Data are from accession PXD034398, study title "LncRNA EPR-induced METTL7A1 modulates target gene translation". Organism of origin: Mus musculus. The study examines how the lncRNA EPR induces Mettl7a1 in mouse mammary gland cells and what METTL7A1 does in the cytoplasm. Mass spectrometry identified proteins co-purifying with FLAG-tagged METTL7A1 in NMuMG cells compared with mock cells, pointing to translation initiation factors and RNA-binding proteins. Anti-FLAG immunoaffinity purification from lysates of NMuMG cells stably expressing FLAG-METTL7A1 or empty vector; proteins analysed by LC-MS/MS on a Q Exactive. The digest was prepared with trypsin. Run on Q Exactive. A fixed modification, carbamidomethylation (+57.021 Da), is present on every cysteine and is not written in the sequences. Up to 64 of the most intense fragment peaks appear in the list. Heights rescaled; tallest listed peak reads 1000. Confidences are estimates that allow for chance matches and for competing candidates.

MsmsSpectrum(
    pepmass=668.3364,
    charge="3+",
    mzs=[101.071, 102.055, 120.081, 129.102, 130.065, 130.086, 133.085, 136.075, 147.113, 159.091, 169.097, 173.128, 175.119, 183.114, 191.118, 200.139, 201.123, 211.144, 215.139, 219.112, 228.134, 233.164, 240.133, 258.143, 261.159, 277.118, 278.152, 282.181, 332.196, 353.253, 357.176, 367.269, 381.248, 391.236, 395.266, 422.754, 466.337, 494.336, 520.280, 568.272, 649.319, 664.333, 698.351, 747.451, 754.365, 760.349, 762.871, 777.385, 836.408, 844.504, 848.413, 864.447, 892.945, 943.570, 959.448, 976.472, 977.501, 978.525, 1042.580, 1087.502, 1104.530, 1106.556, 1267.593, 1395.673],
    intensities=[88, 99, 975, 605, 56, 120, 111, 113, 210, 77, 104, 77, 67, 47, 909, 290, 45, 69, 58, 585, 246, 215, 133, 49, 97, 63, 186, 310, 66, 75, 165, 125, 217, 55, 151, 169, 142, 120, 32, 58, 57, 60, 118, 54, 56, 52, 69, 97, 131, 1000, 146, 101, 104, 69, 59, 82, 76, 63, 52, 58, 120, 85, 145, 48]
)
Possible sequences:
1. AFLFEKYQQAQEEIMK - 99%
Formula: C92H139N21O27S | Share of listed intensity explained: 58% | Bonds covered: 14 of 15 | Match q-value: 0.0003 | Organism: Mus musculus | Measured neutral mass: 2001.987 Da | Order not shown by the fragments: A1-F2
Fragment annotation: y1+ 147.113, y2+ 278.152, y3+ 391.236, y4+ 520.280, y5+ 649.319, y6+ 777.385, y7+ 848.413, y8+ 976.472, y9+ 1104.530, y10+ 1267.593, y11+ 1395.673, y11++ 698.351, y12++ 762.871, y13++ 836.408, y14++ 892.945, b2+ 219.112, b3+ 332.196, y1-H2O+ 129.102, y1-NH3+ 130.086, y6-NH3+ 760.349, y8-NH3+ 959.448, y9-NH3+ 1087.502, y12-NH3++ 754.365, a2+ 191.118, int(FL-CO) 233.164, int(EK-H2O) 240.133, int(EK) 258.143, int(FL) 261.159, int(FE) 277.118, int(FEKY) 568.272, imm Q 101.071, imm E 102.055, imm F 120.081, imm Y 136.075